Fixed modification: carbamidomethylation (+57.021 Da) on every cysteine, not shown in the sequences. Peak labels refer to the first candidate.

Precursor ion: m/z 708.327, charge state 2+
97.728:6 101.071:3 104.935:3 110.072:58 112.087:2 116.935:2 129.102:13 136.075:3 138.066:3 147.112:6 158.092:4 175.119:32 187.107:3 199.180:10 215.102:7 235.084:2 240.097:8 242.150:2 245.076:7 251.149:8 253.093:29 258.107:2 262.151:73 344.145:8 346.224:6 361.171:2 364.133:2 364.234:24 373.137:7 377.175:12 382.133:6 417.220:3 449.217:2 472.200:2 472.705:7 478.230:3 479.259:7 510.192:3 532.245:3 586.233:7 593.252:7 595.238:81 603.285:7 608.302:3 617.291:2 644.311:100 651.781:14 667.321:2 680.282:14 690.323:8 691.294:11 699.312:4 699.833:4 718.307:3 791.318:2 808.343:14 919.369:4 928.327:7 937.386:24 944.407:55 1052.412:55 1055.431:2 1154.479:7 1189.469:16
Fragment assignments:
101.071,Q immonium
110.072,H immonium
112.087,R-NH3 immonium
158.092,y1-NH3
175.119,y1
199.180,a2
240.097,internal EQ-H2O
245.076,internal DE
251.149,internal LH
253.093,internal HD
258.107,internal EQ
262.151,y2
346.224,b3-H2O
364.234,b3
373.137,internal DEQ
377.175,y3
382.133,internal HDE
479.259,b4
510.192,internal HDEQ
586.233,y10-H2O²⁺
593.252,y5
595.238,y10²⁺
608.302,b5
651.781,y11²⁺
680.282,y6
699.312,parent-H2O²⁺
791.318,y7-NH3
808.343,y7
919.369,y8-H2O
937.386,y8
1052.412,y9
1189.469,y10
Peptide matches: {"LLHDEQSTDDSR": "99%"}
Mods: none | Molecular formula: C56H90N18O25 | Calculated monoisotopic mass: 1414.6325 Da | Explained intensity: 65% | Backbone bonds with an ion: 10 of 11 | Source protein: Girdin (Ccdc88a, Q5SNZ0) | Position in protein: 942-953 | Taxon: Mus musculus | Observed mass: 1414.639 Da

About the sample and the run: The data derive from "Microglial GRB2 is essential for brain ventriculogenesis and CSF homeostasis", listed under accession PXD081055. Sample organism: Mus musculus. Conditions of this sample: material: whole brain; genotype: microglia-specific Grb2 knockout (Cx3cr1-Cre Grb2 fl/fl); health: hydrocephalus. The digesting enzyme was trypsin. Spectra were acquired by HCD fragmentation; the instrument was Q Exactive Plus.